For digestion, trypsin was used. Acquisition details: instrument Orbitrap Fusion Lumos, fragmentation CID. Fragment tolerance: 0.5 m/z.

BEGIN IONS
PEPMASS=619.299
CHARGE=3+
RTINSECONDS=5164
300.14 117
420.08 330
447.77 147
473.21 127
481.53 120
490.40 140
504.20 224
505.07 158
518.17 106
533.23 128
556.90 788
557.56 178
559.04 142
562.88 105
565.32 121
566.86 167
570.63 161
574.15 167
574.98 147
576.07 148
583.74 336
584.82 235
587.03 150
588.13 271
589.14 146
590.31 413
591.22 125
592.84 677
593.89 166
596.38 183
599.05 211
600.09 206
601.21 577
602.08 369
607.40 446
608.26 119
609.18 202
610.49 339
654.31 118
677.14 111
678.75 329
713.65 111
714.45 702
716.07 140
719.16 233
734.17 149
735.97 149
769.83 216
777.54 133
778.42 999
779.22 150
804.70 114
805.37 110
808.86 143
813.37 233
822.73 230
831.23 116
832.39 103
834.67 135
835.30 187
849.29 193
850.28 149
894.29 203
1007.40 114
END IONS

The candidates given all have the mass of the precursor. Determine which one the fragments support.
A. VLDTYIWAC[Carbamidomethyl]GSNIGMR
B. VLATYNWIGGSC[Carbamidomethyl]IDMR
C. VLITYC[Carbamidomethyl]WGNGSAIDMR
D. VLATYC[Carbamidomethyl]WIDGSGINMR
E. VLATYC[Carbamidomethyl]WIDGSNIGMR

It is D, VLATYC[Carbamidomethyl]WIDGSGINMR. b and y ions matched: 8 for A, 6 for B, 2 for C, 13 for D and 11 for E.

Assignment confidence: confident, 99%
Fragment annotation:
* 420.08 = y3
* 533.23 = y4
* 677.14 = y6
* 734.17 = y7
* 849.29 = y8
* 894.29 = b7
* 1007.40 = b8
* 504.20 = b8²⁺
* 590.31 = y5 or b10²⁺